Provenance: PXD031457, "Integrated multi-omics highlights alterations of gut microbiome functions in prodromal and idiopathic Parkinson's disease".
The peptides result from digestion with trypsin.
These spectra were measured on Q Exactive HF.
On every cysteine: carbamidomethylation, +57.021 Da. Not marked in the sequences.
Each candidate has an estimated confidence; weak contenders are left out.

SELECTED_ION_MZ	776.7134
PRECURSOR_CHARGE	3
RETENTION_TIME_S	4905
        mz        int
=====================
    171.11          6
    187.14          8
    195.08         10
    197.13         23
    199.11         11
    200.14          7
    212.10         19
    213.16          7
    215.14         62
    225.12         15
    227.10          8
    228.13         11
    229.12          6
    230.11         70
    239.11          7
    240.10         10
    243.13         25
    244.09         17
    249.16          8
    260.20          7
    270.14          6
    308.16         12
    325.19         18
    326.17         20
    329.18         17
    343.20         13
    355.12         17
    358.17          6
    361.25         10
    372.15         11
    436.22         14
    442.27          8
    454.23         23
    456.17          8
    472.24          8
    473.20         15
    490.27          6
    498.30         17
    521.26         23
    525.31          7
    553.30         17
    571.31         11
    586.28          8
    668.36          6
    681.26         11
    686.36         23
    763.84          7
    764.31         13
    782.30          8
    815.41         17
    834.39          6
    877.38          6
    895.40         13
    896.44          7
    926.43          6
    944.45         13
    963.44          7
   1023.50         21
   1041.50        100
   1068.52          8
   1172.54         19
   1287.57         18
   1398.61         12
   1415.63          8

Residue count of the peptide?
A total of 20 residues.

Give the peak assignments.
260.20 = y2 +IK, 361.25 = y3 +T, 498.30 = y4 +H, 686.36 = y6 +GM, 815.41 = y7 +E, 944.45 = y8 +E, 1041.50 = y9 +P, 521.26 = y9++, 1172.54 = y10 +M, 1287.57 = y11 +D, 1415.63 = y12 +Q, 243.13 = b2 +EL, 472.24 = b4 +TQ, 571.31 = b5 +V, 668.36 = y6-H2O, 926.43 = y8-H2O, 1023.50 = y9-H2O, 1398.61 = y12-NH3, 763.84 = y13-NH3++, 225.12 = b2-H2O, 326.17 = b3-H2O, 454.23 = b4-H2O, 553.30 = b5-H2O, 215.14 = a2, 199.11 = int. PE-CO, 200.14 = int. QV-CO, 212.10 = int. TQ-H2O, 213.16 = int. VL, 227.10 = int. PE, 228.13 = int. QV, 230.11 = int. TQ, 239.11 = int. HT, 244.09 = int. QD, 325.19 = int. LTQ-H2O, 329.18 = int. TQV, 343.20 = int. LTQ, 358.17 = int. TQQ, 372.15 = int. QQD, 442.27 = int. LTQV, 473.20 = int. TQQD, 681.26 = int. PEEGMH

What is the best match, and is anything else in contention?
ELTQVLTQQDMPEEGMHTIK - 0.99